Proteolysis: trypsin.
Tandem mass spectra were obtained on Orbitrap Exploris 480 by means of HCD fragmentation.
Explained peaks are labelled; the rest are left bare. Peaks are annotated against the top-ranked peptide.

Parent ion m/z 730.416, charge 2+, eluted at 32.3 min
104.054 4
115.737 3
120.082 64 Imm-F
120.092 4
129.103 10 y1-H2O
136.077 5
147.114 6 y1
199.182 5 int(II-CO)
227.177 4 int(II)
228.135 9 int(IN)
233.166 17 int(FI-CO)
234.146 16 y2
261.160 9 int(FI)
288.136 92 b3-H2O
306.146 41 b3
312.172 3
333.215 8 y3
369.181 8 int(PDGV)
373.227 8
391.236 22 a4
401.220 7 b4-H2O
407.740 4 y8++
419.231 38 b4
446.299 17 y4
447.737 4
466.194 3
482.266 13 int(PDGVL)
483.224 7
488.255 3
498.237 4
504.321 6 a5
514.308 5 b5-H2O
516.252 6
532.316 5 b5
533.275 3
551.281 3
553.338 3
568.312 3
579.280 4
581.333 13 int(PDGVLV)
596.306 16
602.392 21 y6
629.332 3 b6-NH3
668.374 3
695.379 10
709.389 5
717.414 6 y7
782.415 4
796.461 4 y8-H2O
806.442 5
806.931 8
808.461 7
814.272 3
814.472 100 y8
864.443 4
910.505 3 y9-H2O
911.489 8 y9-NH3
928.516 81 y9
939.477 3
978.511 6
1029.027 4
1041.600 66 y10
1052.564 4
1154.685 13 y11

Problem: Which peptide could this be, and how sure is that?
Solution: GTFIINPDGVLVSK
Confidence: 0.99
Runners-up: none in contention

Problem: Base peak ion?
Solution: m/z 814.472 is assigned as y8, that is, the last 8 residues (PDGVLVSK), charge 1+.